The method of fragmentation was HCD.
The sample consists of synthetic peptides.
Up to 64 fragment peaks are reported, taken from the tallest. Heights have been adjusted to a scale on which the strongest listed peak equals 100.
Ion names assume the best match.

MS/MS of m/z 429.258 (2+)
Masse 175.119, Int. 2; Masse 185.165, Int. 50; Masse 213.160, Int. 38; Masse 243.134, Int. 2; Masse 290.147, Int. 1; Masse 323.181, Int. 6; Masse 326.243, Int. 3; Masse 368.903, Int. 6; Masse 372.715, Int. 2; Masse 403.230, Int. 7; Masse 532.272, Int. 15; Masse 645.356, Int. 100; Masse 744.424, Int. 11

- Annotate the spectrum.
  {"y1": 175.119, "a2": 185.165, "b2": 213.160, "internal-LE": 243.134, "y2": 290.147, "y5²⁺": 323.181, "b3": 326.243, "y6²⁺": 372.715, "y3": 403.230, "y4": 532.272, "y5": 645.356, "y6": 744.424}

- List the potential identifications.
  IVLELDR
Certainty: near certain, 99%

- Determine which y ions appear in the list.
  y1, y2, y3, y4, y5 and y6.

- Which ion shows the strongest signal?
  The ion observed at m/z 645.356 is y5. It represents the last 5 residues (LELDR), charge 1+.

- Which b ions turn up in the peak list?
  b2 and b3.

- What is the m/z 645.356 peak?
  The peak at m/z 645.356 is y5: the last 5 residues (LELDR), charge 1+.